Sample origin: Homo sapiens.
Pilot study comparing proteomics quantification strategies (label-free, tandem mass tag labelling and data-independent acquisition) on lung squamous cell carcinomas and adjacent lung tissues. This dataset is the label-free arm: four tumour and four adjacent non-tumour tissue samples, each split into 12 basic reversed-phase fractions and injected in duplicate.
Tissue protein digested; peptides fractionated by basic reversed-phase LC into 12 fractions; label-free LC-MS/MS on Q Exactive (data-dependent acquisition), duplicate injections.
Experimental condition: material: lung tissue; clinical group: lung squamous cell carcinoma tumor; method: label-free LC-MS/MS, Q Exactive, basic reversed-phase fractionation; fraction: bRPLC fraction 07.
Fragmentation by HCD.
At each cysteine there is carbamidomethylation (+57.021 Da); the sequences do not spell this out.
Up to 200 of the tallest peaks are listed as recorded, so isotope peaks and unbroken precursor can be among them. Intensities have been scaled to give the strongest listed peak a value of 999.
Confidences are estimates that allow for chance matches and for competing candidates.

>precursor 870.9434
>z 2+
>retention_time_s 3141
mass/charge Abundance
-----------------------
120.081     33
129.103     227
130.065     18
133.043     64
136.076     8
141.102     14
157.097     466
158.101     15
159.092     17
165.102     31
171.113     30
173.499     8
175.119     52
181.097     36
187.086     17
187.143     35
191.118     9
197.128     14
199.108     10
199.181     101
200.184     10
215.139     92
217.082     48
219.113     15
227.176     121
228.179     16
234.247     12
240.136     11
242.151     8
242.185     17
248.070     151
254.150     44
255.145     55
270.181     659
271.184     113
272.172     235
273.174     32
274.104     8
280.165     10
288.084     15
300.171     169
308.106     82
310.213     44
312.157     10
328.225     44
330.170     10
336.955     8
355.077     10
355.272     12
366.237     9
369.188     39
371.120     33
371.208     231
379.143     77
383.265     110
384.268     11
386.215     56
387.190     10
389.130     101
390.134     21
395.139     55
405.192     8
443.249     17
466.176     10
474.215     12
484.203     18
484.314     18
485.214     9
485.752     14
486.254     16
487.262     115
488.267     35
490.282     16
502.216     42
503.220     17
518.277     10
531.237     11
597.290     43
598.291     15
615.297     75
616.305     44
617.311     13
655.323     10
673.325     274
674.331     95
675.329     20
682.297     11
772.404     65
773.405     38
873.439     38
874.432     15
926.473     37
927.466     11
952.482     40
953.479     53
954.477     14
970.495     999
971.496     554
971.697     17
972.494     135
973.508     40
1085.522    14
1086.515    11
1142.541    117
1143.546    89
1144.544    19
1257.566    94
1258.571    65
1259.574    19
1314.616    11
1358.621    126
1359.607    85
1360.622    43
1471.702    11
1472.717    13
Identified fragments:
175.119,y1
272.172,y2
386.215,y3
487.262,y4
673.325,y6
873.439,y8
970.495,y9
485.752,y9^2+
1085.522,y10
1142.541,y11
1257.566,y12
1358.621,y13
1471.702,y14
157.097,b1
270.181,b2
383.265,b3
484.314,b4
255.145,y2-NH3
369.188,y3-NH3
952.482,y9-H2O
129.103,a1
242.185,a2
355.272,a3
171.113,internal PT-CO
181.097,internal PT-H2O
187.143,internal LT-CO
197.128,internal LT-H2O
199.108,internal PT
199.181,internal LL-CO
215.139,internal LT
217.082,internal TD
227.176,internal LL
274.104,internal TDG
288.084,internal DGD
310.213,internal LLT-H2O
328.225,internal LLT
387.190,internal LTDG
389.130,internal TDGD
443.249,internal LLTD
158.101,b1 13C
200.184,internal LL-CO 13C
228.179,internal LL 13C
271.184,b2 13C
273.174,y2 13C
384.268,b3 13C
390.134,internal TDGD 13C
486.254,y9^2+ 13C
488.267,y4 13C
674.331,y6 13C
675.329,y6 13C2
971.496,y9 13C
972.494,y9 13C2
1143.546,y11 13C
1144.544,y11 13C2
1258.571,y12 13C
1259.574,y12 13C2
1472.717,y14 13C
Possible peptides: {"(carb)-ILLTDGDPTVGETNPR": "99%"}
Molecular formula: C73H121N21O28 | Monoisotopic mass: 1739.8690 Da | Precursor mass error: +1.9 ppm | Source protein: Inter-alpha-trypsin inhibitor heavy chain H4 (ITIH4, Q14624) | Organism: Homo sapiens | Measured neutral mass: 1739.872 Da